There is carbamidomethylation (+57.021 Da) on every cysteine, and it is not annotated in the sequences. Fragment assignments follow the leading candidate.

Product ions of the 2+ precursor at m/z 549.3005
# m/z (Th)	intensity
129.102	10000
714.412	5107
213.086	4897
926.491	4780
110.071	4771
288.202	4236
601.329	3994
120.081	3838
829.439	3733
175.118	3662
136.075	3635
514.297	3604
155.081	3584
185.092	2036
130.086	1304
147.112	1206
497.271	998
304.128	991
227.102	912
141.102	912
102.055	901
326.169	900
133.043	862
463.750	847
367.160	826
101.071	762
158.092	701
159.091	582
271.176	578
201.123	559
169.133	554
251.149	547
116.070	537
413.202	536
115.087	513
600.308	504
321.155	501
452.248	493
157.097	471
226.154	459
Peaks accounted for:
175.118  y1+ +R
288.202  y2+ +L
514.297  y4+ +PE
601.329  y5+ +S
714.412  y6+ +L
829.439  y7+ +D
926.491  y8+ +P
463.750  y8++
497.271  b4+
158.092  y1-NH3+
271.176  y2-NH3+
251.149  b2-H2O+
367.160  b3-NH3+
157.097  internal SP-CO
185.092  internal SP
201.123  internal LS
213.086  internal PD
227.102  internal PE
326.169  internal PDL
413.202  internal PDLS
102.055  E immonium
Match: [+43.0058]-KPDLSPELR, 0.90
Modified residues: carbamylation on the N-terminus
Theoretical neutral mass: 1096.5877 Da
Error: -1.1 ppm
Share of listed intensity explained: 55%
Bond coverage: 7 of 8
From protein: Alpha-1-acid glycoprotein (Orm1, P02764)
Organism: Rattus norvegicus

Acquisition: Sample source (organism): Rattus norvegicus. The sample: method: nanoLC-MS/MS, data-dependent acquisition, label-free. Protease used: trypsin.